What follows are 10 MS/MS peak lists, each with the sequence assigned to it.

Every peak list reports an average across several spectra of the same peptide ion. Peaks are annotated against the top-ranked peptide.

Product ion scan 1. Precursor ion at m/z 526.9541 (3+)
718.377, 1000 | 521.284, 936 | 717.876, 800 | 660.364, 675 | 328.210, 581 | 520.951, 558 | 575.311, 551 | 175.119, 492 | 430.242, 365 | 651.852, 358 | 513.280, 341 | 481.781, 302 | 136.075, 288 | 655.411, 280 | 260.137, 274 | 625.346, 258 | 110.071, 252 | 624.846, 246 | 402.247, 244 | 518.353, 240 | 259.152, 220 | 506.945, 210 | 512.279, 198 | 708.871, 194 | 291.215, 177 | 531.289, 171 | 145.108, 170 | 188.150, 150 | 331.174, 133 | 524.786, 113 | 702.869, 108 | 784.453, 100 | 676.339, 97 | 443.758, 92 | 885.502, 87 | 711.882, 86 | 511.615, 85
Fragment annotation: 110.071 is imm(H) | 136.075 is imm(Y) | 145.108 is cleaved tag | 175.119 is y1 | 260.137 is b1 | 328.210 is y4^2 | 331.174 is b2 | 402.247 is a3 | 430.242 is b3 | 513.280 is b4-18 | 518.353 is y3 | 520.951 is precursor-18^3 | 521.284 is precursor-17^3 | 524.786 is y7^2 | 531.289 is b4 | 575.311 is y8^2 | 624.846 is y9^2 | 625.346 is y9^2+i | 651.852 is y10-17^2 | 655.411 is y4 | 660.364 is y10^2 | 676.339 is b5-18 | 702.869 is b10^2 | 784.453 is y5 | 885.502 is y6
Putative IDs:
- [+144.1021]-DAVTYTEHAK[+144.1021]R: confident, 99%
Elemental formula: C63[13C]6H111N19[15N]2O21 | Theoretical neutral mass: 1577.8405 Da | Stretches of unproven order: A9-K10

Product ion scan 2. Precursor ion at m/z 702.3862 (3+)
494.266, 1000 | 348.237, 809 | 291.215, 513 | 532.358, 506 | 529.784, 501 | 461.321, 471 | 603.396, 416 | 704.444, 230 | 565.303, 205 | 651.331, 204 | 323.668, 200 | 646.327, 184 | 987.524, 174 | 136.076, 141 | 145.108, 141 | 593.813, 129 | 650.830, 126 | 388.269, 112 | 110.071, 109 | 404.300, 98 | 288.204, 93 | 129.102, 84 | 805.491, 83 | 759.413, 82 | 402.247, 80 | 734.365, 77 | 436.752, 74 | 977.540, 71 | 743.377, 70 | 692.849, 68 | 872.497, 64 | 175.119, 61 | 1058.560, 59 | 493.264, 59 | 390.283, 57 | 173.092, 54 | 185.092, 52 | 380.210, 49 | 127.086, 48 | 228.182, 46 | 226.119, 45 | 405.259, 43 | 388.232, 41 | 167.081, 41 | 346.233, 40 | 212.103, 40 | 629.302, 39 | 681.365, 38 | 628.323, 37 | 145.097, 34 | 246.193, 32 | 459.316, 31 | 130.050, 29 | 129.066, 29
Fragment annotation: 129.066 is internal-AG | 145.097 is internal-TA-28 | 145.108 is cleaved tag | 173.092 is internal-TA | 291.215 is y1 | 323.668 is b4^2 | 348.237 is y2 | 380.210 is b5^2 | 436.752 is b6^2 | 461.321 is y3 | 494.266 is b7^2 | 529.784 is b8^2 | 532.358 is y4 | 565.303 is b9^2 | 593.813 is b10^2 | 603.396 is y5 | 628.323 is b4-18 | 629.302 is b4-17 | 646.327 is b4 | 650.830 is b11^2 | 692.849 is b12-17^2 | 704.444 is y6 | 743.377 is b13-17^2 | 759.413 is b5 | 805.491 is y7 | 872.497 is b6 | 987.524 is b7 | 1058.560 is b8
Putative IDs:
- [+144.1021]-ERTDILDAAGNTTAAIGK[+144.1021]: confident, 99%
Elemental formula: C83[13C]6H153N25[15N]2O31 | Theoretical neutral mass: 2104.1368 Da | Stretches of unproven order: E1-D4

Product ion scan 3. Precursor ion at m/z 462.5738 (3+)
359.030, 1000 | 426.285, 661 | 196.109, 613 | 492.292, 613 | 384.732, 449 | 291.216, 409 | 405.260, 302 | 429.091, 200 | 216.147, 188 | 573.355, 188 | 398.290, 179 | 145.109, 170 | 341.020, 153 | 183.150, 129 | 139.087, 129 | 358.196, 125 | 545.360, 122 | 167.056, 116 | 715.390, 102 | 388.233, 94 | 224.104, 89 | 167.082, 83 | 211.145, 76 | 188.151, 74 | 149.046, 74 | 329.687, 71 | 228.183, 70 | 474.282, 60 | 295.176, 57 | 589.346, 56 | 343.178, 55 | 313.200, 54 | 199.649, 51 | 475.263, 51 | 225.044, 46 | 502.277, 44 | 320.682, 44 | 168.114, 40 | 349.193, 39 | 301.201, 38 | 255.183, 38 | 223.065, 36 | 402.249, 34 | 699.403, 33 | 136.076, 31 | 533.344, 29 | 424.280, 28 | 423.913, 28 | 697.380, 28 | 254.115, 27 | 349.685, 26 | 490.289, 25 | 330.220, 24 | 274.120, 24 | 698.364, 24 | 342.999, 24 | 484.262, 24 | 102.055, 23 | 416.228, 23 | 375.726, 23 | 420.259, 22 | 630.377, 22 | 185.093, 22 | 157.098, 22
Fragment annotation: 145.109 is cleaved tag | 157.098 is internal-PS-28 | 167.082 is internal-PS-18 | 183.150 is internal-PI-28 | 185.093 is internal-PS | 188.151 is a1 | 211.145 is internal-PI | 216.147 is b1 | 291.216 is y1 | 295.176 is y4^2 | 313.200 is b2 | 329.687 is y5-98^2 | 358.196 is y6-98^2 | 388.233 is y2-17 | 398.290 is a3 | 405.260 is y2 | 426.285 is b3 | 474.282 is y3-18 | 475.263 is y3-17 | 492.292 is y3 | 545.360 is a4 | 573.355 is b4 | 589.346 is y4 | 630.377 is b5 | 699.403 is b6-98 | 715.390 is y6-98
Putative IDs:
- [+144.1021]-APIFGS[+79.9663]PSNK[+144.1021]: confident, 99%
Elemental formula: C54[13C]6H97N14[15N]2O19P | Theoretical neutral mass: 1384.6996 Da | Stretches of unproven order: none

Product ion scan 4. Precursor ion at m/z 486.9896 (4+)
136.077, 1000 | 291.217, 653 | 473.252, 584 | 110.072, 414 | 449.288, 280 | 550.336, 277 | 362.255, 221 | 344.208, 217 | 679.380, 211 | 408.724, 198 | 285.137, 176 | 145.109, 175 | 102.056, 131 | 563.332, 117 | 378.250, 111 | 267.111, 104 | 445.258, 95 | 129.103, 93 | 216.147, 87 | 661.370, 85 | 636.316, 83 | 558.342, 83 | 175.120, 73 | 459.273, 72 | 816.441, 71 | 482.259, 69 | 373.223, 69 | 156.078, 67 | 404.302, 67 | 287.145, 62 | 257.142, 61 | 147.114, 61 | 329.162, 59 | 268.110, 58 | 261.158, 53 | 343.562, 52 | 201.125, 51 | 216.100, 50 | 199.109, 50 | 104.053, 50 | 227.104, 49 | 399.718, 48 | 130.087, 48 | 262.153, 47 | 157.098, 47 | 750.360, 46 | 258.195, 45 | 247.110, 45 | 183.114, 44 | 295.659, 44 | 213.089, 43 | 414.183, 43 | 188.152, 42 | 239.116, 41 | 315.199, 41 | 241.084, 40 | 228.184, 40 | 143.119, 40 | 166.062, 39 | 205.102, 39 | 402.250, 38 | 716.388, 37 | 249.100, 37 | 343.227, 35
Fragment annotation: 102.056 is imm(E) | 104.053 is imm(M) | 110.072 is imm(H) | 136.077 is imm(Y) | 145.109 is cleaved tag | 188.152 is a1 | 216.100 is internal-NT | 216.147 is b1 | 239.116 is internal-HE-28 | 249.100 is internal-HE-18 | 257.142 is internal-FH-28 | 267.111 is internal-HE | 285.137 is internal-FH | 291.217 is y1 | 344.208 is b2 | 362.255 is y2 | 399.718 is y6-18^2 | 408.724 is y6^2 | 414.183 is internal-FHE | 445.258 is a3 | 449.288 is y3 | 473.252 is b3 | 482.259 is y7^2 | 550.336 is y4 | 636.316 is b4 | 661.370 is y5-18 | 679.380 is y5 | 750.360 is b5 | 816.441 is y6
Putative IDs:
- [+144.1021]-AQEYNTMFHETSAK[+144.1021]: confident, 99%
Elemental formula: C79[13C]6H129N21[15N]2O27S | Theoretical neutral mass: 1943.9291 Da | Stretches of unproven order: T6-M7

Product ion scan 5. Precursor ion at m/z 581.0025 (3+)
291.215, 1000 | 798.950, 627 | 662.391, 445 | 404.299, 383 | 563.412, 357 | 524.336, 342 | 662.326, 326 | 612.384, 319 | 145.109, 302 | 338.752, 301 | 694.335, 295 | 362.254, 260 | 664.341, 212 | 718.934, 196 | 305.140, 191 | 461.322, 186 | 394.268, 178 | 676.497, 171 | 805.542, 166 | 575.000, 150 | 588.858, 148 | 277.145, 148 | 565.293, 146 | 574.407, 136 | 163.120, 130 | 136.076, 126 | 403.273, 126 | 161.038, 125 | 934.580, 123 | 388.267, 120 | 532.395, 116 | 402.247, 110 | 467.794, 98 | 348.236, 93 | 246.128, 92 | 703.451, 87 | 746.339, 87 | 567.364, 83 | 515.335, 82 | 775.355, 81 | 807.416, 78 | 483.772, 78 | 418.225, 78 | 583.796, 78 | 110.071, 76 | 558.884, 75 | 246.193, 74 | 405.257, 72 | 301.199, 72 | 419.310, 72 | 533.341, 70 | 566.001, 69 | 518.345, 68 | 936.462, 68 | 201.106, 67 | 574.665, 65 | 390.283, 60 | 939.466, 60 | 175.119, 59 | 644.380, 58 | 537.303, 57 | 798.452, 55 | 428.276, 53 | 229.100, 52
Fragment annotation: 145.109 is cleaved tag | 277.145 is a1 | 291.215 is y1 | 305.140 is b1 | 338.752 is y3^2 | 394.268 is y4-18^2 | 403.273 is y4^2 | 418.225 is b2 | 467.794 is y5^2 | 515.335 is y6-18^2 | 524.336 is y6^2 | 537.303 is a3 | 563.412 is y2 | 565.293 is b3 | 575.000 is precursor-18^3 | 588.858 is y7^2 | 644.380 is internal-EELK[+144.1021] | 662.391 is y8^2 | 676.497 is y3 | 694.335 is b4 | 718.934 is y9^2 | 805.542 is y4 | 807.416 is b5 | 934.580 is y5 | 936.462 is b6
Putative IDs:
- [+144.1021]-C[+57.0215]IFELEELK[+144.1021]K[+144.1021]: confident, 99%
Elemental formula: C71[13C]9H133N16[15N]3O21S | Theoretical neutral mass: 1739.9857 Da | Stretches of unproven order: none

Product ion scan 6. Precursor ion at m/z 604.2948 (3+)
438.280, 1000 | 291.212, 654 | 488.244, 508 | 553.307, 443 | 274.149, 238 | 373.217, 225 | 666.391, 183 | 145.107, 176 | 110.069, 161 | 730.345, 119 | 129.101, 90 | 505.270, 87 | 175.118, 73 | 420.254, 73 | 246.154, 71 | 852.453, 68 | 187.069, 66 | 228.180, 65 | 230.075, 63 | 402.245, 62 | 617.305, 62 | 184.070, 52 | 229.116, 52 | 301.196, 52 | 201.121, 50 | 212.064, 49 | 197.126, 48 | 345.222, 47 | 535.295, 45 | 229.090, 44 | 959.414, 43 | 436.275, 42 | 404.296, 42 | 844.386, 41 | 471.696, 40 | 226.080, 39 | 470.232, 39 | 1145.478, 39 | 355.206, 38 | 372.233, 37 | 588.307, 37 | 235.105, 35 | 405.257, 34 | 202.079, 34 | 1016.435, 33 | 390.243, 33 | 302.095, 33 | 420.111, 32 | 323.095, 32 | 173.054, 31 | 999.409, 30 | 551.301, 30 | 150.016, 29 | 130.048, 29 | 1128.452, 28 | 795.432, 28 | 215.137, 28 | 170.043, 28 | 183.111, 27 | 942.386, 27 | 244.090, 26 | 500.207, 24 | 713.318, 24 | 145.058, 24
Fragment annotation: 145.058 is internal-DG-28 | 145.107 is cleaved tag | 173.054 is internal-DG | 187.069 is internal-GE | 201.121 is internal-ID-28 | 202.079 is internal-ND-28 | 229.090 is internal-NN | 229.116 is internal-ID | 230.075 is internal-ND | 244.090 is internal-DQ | 246.154 is a1 | 274.149 is b1 | 291.212 is y1 | 302.095 is internal-DGE | 345.222 is a2 | 355.206 is b2-18 | 373.217 is b2 | 438.280 is y2 | 470.232 is b3-18 | 488.244 is b3 | 535.295 is y3-18 | 553.307 is y3 | 666.391 is y4 | 713.318 is b5-17 | 730.345 is b5 | 795.432 is y5 | 844.386 is b6 | 852.453 is y6 | 942.386 is b7-17 | 959.414 is b7 | 999.409 is b8-17 | 1016.435 is b8 | 1128.452 is b9-17 | 1145.478 is b9
Putative IDs:
- [+144.1021]-EVDQNNDGEIDFK[+144.1021]: confident, 99%
Elemental formula: C71[13C]6H119N19[15N]2O29 | Theoretical neutral mass: 1809.8625 Da | Stretches of unproven order: Q4-N5

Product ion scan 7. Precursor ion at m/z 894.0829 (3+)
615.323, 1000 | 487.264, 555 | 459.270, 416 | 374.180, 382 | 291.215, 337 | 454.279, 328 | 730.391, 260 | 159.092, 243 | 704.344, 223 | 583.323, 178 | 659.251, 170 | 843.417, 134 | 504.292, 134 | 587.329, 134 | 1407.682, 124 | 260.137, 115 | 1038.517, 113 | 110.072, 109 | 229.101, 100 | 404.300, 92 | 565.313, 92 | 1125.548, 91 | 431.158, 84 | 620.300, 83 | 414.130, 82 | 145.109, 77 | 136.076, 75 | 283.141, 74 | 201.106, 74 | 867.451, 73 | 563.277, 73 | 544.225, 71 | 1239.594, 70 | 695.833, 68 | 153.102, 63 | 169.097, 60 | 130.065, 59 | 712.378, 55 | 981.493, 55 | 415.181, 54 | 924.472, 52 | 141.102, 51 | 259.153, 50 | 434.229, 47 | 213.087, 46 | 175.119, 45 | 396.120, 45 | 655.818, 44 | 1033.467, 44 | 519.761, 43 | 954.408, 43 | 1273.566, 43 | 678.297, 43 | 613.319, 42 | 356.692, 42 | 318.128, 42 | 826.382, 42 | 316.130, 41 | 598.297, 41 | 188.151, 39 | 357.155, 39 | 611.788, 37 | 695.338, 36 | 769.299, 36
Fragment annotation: 110.072 is imm(H) | 136.076 is imm(Y) | 141.102 is internal-PA-28 | 145.109 is cleaved tag | 159.092 is imm(W) | 169.097 is internal-PA | 201.106 is internal-PM-28 | 213.087 is internal-DP | 229.101 is internal-PM | 260.137 is b1 | 283.141 is internal-PAN | 291.215 is y1 | 316.130 is internal-WE | 318.128 is internal-MW | 356.692 is y4-18^2 | 357.155 is b2-17 | 374.180 is b2 | 415.181 is internal-PMW | 431.158 is internal-WED | 434.229 is y5^2 | 454.279 is y2 | 459.270 is a3 | 487.264 is b3 | 519.761 is y8^2 | 544.225 is internal-PMWE | 563.277 is y9^2 | 565.313 is y3-18 | 583.323 is y3 | 587.329 is a4 | 598.297 is b4-17 | 611.788 is y10-17^2 | 615.323 is b4 | 620.300 is y10^2 | 655.818 is y11^2 | 659.251 is internal-PMWED | 695.833 is y12-17^2 | 704.344 is y12^2 | 712.378 is b5 | 730.391 is y4 | 826.382 is y14^2 | 843.417 is b6 | 867.451 is y5 | 924.472 is y6 | 981.493 is y7 | 1033.467 is y17^2 | 1038.517 is y8 | 1125.548 is y9 | 1239.594 is y10 | 1273.566 is b9 | 1407.682 is y12
Putative IDs:
- [+144.1021]-DNIQPMWEDPANSGGGHFEYK[+144.1021]: confident, 99%
Elemental formula: C113[13C]6H170N30[15N]2O37S | Theoretical neutral mass: 2679.2267 Da | Stretches of unproven order: E8-D9

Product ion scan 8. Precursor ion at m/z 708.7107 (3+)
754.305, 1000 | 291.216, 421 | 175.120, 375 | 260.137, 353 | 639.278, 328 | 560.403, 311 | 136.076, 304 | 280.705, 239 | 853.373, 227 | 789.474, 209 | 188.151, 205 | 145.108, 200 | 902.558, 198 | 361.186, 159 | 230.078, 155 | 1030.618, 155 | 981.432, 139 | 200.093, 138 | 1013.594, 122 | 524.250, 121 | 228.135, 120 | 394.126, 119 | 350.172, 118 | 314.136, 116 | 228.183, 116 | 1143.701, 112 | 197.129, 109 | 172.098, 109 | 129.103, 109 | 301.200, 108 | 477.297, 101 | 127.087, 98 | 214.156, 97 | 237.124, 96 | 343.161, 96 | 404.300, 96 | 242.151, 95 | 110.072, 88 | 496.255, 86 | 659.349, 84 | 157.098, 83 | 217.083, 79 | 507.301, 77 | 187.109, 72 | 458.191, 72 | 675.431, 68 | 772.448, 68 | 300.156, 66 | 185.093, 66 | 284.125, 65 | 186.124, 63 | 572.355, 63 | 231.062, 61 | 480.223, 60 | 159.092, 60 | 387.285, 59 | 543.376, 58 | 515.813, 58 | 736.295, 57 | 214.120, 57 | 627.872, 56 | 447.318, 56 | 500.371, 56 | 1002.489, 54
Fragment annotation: 136.076 is imm(Y) | 145.108 is cleaved tag | 175.120 is y1 | 214.156 is internal-QI-28 | 228.135 is internal-VQ | 230.078 is internal-ND | 231.062 is internal-DD | 242.151 is internal-QI | 260.137 is b1 | 280.705 is y3^2 | 343.161 is internal-DVQ | 361.186 is b2 | 394.126 is internal-YDD | 447.318 is y2 | 458.191 is internal-DDVQ | 496.255 is a3 | 507.301 is y7-17^2 | 515.813 is y7^2 | 524.250 is b3 | 543.376 is y3-17 | 560.403 is y3 | 572.355 is y8^2 | 627.872 is y9-17^2 | 639.278 is b4 | 675.431 is y4 | 736.295 is b5-18 | 754.305 is b5 | 772.448 is y5-17 | 789.474 is y5 | 853.373 is b6 | 902.558 is y6 | 981.432 is b7 | 1013.594 is y7-17 | 1030.618 is y7 | 1143.701 is y8
Putative IDs:
- [+144.1021]-DTYDDVQIQINDLK[+144.1021]R: confident, 99%
Elemental formula: C86[13C]6H150N24[15N]2O31 | Theoretical neutral mass: 2123.1102 Da | Stretches of unproven order: none

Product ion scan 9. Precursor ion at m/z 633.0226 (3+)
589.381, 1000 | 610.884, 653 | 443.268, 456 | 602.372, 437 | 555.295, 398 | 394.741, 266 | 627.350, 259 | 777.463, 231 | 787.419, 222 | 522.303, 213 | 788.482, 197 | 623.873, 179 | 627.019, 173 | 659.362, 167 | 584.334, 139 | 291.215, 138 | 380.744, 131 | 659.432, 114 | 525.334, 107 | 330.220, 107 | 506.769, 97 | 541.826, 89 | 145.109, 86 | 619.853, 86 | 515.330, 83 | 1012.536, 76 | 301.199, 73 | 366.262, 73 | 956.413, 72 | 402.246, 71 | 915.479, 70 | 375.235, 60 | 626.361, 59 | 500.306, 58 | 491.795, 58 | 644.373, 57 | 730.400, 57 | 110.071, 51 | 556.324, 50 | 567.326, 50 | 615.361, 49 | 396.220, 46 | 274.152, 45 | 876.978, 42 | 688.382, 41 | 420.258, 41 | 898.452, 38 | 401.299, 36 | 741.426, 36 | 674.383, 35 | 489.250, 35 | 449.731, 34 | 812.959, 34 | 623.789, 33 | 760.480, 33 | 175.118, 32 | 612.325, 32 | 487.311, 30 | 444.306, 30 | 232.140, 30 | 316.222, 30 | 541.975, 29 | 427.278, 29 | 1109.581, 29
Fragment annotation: 110.071 is imm(H) | 145.109 is cleaved tag | 175.118 is y1 | 274.152 is b1 | 330.220 is b3^2 | 375.235 is y3 | 394.741 is b4^2 | 402.246 is internal-K[+144.1021]E | 443.268 is b5^2 | 449.731 is y8-17^2 | 491.795 is b6^2 | 506.769 is y9^2 | 515.330 is internal-LK[+144.1021]E | 522.303 is y4 | 541.975 is y13^3 | 555.295 is y10^2 | 584.334 is b8^2 | 619.853 is b9^2 | 627.019 is precursor-18^3 | 627.350 is precursor-17^3 | 659.362 is y5 | 659.432 is b3 | 688.382 is b10^2 | 730.400 is y6 | 760.480 is a4 | 787.419 is y7 | 788.482 is b4 | 898.452 is y8-17 | 915.479 is y8 | 1012.536 is y9 | 1109.581 is y10
Putative IDs:
- [+144.1021]-ELK[+144.1021]EPPQGAHFLSR: confident, 99%
Elemental formula: C80[13C]6H137N23[15N]2O23 | Theoretical neutral mass: 1896.0461 Da | Stretches of unproven order: L2-K3, L12-S13

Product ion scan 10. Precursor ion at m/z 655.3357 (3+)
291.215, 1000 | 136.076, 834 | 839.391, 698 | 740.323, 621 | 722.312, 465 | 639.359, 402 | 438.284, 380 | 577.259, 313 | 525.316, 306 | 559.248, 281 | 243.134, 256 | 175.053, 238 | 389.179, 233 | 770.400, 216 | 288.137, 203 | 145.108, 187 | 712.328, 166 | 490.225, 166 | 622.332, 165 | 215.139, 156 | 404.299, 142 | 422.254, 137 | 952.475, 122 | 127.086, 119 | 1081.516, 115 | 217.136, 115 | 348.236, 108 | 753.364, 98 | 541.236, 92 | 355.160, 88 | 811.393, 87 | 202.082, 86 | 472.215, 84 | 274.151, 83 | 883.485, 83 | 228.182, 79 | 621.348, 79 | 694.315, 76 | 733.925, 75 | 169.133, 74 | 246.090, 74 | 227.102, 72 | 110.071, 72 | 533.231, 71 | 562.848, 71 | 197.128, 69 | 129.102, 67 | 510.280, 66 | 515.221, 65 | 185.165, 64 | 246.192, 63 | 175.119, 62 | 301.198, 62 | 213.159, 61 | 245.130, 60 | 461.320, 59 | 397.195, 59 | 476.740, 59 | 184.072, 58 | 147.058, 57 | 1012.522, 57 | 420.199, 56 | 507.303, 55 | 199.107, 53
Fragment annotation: 136.076 is imm(Y) | 145.108 is cleaved tag | 184.072 is internal-NS-18 | 185.165 is internal-VI-28 | 202.082 is internal-NS | 213.159 is internal-VI | 215.139 is internal-IE-28 | 217.136 is internal-LM-28 | 243.134 is internal-IE | 245.130 is internal-LM | 246.090 is internal-MN | 274.151 is b1 | 291.215 is y1 | 389.179 is b2 | 438.284 is y2 | 472.215 is b3-18 | 490.225 is b3 | 507.303 is y3-18 | 525.316 is y3 | 559.248 is b4-18 | 577.259 is b4 | 621.348 is y4-18 | 622.332 is y4-17 | 639.359 is y4 | 712.328 is a5 | 722.312 is b5-18 | 740.323 is b5 | 770.400 is y5 | 811.393 is a6 | 839.391 is b6 | 883.485 is y6 | 952.475 is b7 | 1012.522 is y7 | 1081.516 is b8
Putative IDs:
- [+144.1021]-EDTSYVIELMNSFK[+144.1021]: confident, 99%
Elemental formula: C82[13C]6H138N18[15N]2O28S | Theoretical neutral mass: 1962.9852 Da | Stretches of unproven order: none

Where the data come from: The biological material was derived from Plasmodium falciparum. Note that fragmentation was by HCD.